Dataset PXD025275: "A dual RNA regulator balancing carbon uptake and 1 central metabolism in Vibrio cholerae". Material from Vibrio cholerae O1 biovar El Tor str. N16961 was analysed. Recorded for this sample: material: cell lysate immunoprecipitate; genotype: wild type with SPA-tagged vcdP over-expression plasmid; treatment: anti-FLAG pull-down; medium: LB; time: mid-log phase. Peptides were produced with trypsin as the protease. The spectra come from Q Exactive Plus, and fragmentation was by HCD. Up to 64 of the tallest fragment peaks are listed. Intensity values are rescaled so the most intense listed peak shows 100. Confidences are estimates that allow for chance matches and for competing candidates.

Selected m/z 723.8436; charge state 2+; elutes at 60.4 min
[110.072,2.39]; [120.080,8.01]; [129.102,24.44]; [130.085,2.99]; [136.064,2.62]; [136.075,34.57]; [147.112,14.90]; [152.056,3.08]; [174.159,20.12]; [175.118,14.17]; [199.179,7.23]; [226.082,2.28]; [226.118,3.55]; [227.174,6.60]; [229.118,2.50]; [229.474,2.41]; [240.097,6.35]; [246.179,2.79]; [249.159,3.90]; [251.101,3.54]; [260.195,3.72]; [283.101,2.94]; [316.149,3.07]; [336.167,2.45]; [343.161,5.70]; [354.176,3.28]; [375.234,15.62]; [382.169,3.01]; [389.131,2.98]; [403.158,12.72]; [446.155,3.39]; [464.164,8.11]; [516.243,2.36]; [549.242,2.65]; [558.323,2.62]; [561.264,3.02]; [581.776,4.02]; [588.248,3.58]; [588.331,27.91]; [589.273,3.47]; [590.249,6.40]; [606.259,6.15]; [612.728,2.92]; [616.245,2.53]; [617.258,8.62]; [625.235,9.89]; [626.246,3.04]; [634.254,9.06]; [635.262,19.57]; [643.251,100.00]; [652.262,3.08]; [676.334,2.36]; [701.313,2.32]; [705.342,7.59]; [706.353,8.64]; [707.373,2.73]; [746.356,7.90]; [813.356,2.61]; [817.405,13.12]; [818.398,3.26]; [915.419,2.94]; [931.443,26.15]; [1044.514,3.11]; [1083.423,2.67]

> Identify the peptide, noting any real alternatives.
(pyro)-QQYINAEDEVVR
Confidence: confident
Close rivals: none

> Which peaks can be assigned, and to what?
136.075 immonium Y | 175.118 y1 | 240.097 b2 | 403.158 b3 | 516.243 b4 | 701.313 b6 | 746.356 y6 | 813.356 b7-NH3 | 817.405 y7 | 931.443 y8 | 1044.514 y9

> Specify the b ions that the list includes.
b2, b3, b4 and b6.

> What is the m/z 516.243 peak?
m/z 516.243 represents b4, namely the first 4 residues (QQYI), charge 1+.

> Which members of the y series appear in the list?
y1, y6, y7, y8 and y9.

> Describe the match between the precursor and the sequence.
The error is -4.2 ppm relative to the theoretical m/z of 723.8466.